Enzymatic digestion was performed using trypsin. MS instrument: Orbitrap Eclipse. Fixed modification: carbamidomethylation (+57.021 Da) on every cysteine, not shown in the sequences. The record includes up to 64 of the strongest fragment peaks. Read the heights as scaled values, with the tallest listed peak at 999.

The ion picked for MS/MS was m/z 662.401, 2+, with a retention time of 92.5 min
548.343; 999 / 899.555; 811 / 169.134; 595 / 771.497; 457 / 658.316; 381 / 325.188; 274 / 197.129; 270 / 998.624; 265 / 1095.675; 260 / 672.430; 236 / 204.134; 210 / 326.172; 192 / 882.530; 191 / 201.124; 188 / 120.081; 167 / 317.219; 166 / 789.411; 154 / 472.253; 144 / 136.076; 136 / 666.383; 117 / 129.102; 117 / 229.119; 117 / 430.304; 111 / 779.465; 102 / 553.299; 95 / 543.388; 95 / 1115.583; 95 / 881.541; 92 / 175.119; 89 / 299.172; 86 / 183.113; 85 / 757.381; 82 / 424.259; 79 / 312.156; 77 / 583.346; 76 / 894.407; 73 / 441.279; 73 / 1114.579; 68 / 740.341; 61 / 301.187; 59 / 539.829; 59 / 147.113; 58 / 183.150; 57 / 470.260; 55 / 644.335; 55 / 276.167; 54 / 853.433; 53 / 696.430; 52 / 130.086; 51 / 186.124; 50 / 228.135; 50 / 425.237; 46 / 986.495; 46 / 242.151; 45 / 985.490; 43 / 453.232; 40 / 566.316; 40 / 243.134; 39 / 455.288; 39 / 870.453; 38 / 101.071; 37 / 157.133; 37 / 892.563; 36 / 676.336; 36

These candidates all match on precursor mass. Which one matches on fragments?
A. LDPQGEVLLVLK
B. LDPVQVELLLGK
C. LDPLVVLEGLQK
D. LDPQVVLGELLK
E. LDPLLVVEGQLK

LDPVQVELLLGK, labeled B. Number of matched b and y ions: 6 for A, 15 for B, 6 for C, 9 for D and 6 for E.

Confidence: confident
Interpreted peaks: immonium Q (101.07), y1-H2O+ (129.10), y1-NH3+ (130.09), y1+ (147.11), int PV-CO (169.13), y2-H2O+ (186.12), int PV (197.13), a2+ (201.12), y2+ (204.13), int VQ (228.14), b2+ (229.12), int EL (243.13), int DPV (312.16), y3+ (317.22), int PVQ (325.19), b3+ (326.17), int PVQV (424.26), b4+ (425.24), y4+ (430.30), y8-H2O++ (441.28), int VELL (455.29), int QVEL (470.26), y10-NH3++ (539.83), y5+ (543.39), y10++ (548.34), b5+ (553.30), int PVQVEL (666.38), y6+ (672.43), y7+ (771.50), y8-H2O+ (881.54), y8-NH3+ (882.53), y8+ (899.56), y9+ (998.62), y10+ (1095.68)